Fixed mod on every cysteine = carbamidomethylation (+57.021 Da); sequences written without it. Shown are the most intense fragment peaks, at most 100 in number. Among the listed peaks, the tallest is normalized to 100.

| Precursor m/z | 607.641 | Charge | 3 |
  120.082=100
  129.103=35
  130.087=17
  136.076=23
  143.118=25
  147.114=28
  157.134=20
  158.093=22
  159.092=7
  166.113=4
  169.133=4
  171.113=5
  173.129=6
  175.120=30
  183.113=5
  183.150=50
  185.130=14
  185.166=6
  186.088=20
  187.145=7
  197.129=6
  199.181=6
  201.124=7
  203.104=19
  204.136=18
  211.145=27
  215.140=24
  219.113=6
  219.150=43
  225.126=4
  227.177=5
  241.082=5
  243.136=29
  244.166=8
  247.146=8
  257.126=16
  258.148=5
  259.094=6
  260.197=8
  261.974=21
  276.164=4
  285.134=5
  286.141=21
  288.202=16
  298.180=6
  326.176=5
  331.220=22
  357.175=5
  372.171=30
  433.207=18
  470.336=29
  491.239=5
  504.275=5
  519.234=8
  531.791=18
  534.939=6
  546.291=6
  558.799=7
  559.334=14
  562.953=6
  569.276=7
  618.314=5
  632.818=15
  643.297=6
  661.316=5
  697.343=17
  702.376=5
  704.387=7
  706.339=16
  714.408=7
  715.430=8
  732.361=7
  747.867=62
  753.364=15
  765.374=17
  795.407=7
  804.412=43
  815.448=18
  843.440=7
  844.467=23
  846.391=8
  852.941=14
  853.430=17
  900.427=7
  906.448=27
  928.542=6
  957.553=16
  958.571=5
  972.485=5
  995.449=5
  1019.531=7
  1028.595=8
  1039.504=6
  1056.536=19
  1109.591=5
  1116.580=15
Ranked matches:
* FVYAHFPINAS(+27.99)IGGDGK - very likely, 90%
Modified residues: formylation on S11; Chemical formula: C85H121N21O24; Matched intensity: 32%; Bond coverage: 10 of 16; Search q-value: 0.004; Measured neutral mass: 1819.901 Da
Assigned peaks:
immonium F: 120.08
y1-H2O: 129.10
y1-NH3: 130.09
immonium Y: 136.08
y1: 147.11
y2: 204.14
a2: 219.15
b2: 247.15
int S(+27.99)IG: 286.14
int YAH: 372.17
y5: 433.21
int YAHF: 519.23
y6: 546.29
b5: 618.31
y7-H2O: 643.30
y7: 661.32
y14-H2O 2+: 697.34
y8: 732.36
b6: 765.37
y9: 846.39
y11-NH3: 1039.50
y11: 1056.54

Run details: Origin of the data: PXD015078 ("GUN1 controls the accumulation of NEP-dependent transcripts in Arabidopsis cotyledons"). Taxonomy: Arabidopsis thaliana. Recorded for this sample: strain: Col-0; genotype: wild type; material: seedlings (cotyledons); treatment: lincomycin; time: 6 days after sowing; extract: soluble protein fraction. The digesting enzyme was trypsin. The measurements were made on Q Exactive.